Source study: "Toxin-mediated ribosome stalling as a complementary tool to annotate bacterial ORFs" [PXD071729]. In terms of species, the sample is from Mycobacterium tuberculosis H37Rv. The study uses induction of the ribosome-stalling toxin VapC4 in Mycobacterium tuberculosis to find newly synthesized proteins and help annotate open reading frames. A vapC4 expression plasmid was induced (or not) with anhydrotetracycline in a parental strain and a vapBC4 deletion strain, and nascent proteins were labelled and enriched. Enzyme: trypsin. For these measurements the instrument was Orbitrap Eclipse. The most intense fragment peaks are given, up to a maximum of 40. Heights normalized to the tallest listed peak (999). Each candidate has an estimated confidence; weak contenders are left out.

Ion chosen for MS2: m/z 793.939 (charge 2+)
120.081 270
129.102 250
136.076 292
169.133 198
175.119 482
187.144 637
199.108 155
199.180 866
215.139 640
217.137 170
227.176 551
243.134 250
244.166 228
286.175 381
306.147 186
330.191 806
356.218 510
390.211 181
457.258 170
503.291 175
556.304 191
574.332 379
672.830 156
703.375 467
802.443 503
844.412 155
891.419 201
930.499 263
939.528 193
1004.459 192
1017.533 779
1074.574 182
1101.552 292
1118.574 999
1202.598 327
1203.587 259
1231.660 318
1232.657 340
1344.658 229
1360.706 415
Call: IIELTSQVEALQSR (confidence 0.99)
PTMs: none
Formula: C68H119N19O24
Backbone bonds with an ion: 11 of 13
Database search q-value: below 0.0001
Protein: Probable heat shock protein transcriptional repressor HspR (MerR family) (hspR, O06302)
Measured neutral mass: 1585.863 Da
Order taken from the database: Q12-S13
Annotation:
m/z 175.119: y1
m/z 390.211: y3
m/z 503.291: y4
m/z 574.332: y5
m/z 703.375: y6
m/z 802.443: y7
m/z 930.499: y8
m/z 1017.533: y9
m/z 1118.574: y10
m/z 1231.660: y11
m/z 1360.706: y12
m/z 227.176: b2
m/z 356.218: b3
m/z 1101.552: y10-NH3
m/z 199.180: a2
m/z 187.144: int. LT-CO
m/z 215.139: int. LT
m/z 243.134: int. IE
m/z 1232.657: y11 isotope